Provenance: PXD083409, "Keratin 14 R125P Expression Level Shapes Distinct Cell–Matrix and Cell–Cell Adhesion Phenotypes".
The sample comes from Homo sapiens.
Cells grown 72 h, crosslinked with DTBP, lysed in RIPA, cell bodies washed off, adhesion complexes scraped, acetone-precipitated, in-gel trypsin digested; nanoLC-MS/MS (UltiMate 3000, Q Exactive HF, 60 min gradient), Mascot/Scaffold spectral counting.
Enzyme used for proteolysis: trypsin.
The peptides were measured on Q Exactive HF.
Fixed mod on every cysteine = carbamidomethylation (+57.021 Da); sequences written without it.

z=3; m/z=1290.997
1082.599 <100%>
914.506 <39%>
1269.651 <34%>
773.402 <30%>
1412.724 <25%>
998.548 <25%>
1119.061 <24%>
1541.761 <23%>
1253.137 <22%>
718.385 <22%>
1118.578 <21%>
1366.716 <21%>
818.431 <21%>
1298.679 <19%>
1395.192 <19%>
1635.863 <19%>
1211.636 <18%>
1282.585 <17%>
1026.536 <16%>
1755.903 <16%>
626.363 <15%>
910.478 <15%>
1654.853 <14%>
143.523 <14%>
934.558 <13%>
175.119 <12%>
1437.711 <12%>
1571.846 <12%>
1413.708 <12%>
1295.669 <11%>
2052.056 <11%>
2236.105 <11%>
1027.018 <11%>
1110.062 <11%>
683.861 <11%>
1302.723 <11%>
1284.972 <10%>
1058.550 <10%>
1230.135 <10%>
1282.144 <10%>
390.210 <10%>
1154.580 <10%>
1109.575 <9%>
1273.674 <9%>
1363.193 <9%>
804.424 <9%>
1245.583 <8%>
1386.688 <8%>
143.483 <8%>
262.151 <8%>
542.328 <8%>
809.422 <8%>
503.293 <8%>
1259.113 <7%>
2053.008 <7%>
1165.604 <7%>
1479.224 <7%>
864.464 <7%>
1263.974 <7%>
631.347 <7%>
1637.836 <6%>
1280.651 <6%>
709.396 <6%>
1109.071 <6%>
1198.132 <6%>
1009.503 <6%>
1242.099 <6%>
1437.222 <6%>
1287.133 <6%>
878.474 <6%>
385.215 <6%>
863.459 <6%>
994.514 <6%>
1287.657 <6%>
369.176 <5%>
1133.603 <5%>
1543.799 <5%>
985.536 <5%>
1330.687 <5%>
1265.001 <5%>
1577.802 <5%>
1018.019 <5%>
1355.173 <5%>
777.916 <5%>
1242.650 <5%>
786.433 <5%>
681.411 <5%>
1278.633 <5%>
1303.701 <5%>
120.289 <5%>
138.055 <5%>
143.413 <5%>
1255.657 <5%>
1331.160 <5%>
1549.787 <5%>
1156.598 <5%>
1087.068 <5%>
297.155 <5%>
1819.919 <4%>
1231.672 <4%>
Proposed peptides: {"RVEIQM(+15.99)PKPAEAPTAPSPAQTLENSEPAPVSQLQSR": 0.99}
Mods: oxidation on M6 | Chemical formula: C165H272N48O57S | Intensity explained: 70% | Bond coverage: 24 of 35 | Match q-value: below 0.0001 | Protein match: Septin-9 (SEPTIN9, Q9UHD8) | Position in protein: 187-222 | Measured neutral mass: 3869.969 Da | Order taken from the database: R1-E3, I4-Q5, P7-K8, P9-E11, P13-A15, P16-S17, P18-A19, P29-V30
Ion assignments: 175.119 y1, 262.151 y2, 390.210 y3, 503.293 y4, 631.347 y5, 718.385 y6, 914.506 y8, 985.536 y9, 1082.599 y10, 1211.636 y11, 1298.679 y12, 1412.724 y13, 1541.761 y14, 1654.853 y15, 1755.903 y16, 2052.056 y19, 1026.536 y19 2+, 2236.105 y21, 1118.578 y21 2+, 1253.137 y24 2+, 1437.222 y28 2+, 1549.787 y30 2+, 385.215 b3, 626.363 b5, 773.402 b6, 998.548 b8, 1295.669 b11, 1366.716 b12, 683.861 b12 2+, 1635.863 b15, 818.431 b15 2+, 1819.919 b17, 910.478 b17 2+, 994.514 b19 2+, 1058.550 b20 2+, 1109.071 b21 2+, 1165.604 b22 2+, 1230.135 b23 2+, 1287.133 b24 2+, 1330.687 b25 2+, 1395.192 b26 2+, 1479.224 b28 2+, 1280.651 y12-H2O, 1637.836 y15-NH3, 1018.019 y19-NH3 2+, 1109.575 y21-H2O 2+, 1110.062 y21-NH3 2+, 709.396 b6-CH4SO, 1278.633 b11-NH3, 1302.723 b12-CH4SO, 1571.846 b15-CH4SO, 809.422 b15-H2O 2+, 1156.598 b22-H2O 2+, 1386.688 b26-NH3 2+, 1284.972 precursor-H2O 3+, 297.155 internal-PAQ, 369.176 internal-PAEA, 1437.711 y28 2+ isotope